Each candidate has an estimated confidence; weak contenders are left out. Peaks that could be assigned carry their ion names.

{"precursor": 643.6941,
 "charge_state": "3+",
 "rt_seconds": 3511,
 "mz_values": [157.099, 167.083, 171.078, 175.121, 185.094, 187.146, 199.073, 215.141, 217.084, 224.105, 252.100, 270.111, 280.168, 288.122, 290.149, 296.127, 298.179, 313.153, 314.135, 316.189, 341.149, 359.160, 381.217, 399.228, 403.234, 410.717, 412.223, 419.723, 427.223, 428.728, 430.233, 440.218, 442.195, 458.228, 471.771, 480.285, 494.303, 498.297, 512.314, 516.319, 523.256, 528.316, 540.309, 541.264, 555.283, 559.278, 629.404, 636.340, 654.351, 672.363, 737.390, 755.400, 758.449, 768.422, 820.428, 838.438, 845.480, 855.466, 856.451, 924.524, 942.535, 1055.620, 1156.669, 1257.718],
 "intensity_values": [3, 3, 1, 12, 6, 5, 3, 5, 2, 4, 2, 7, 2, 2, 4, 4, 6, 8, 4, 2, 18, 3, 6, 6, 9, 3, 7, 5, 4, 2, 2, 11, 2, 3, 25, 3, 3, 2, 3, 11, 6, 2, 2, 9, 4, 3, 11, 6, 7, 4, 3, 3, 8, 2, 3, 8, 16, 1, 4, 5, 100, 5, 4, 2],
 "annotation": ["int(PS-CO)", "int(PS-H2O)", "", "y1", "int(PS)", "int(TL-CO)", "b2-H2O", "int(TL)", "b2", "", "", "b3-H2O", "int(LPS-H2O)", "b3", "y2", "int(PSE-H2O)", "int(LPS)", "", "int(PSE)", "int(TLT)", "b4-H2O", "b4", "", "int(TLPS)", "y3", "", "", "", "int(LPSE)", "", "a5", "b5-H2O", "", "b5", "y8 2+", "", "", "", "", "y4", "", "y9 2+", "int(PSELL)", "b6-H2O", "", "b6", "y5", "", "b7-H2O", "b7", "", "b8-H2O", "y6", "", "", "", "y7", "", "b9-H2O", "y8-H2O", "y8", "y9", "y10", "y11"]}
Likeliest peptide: ESAAVTLTTLPSELLLDR, 0.99
Modified residues: none | Chemical formula: C84H145N21O30 | Calculated monoisotopic mass: 1928.0466 Da | Bond coverage: 16 of 17 | Organism: Homo sapiens | Measured neutral mass: 1928.060 Da | Stretches of unproven order: E1-S2

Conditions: The sample originates from Homo sapiens. For digestion, trypsin was used. Frag. method: HCD.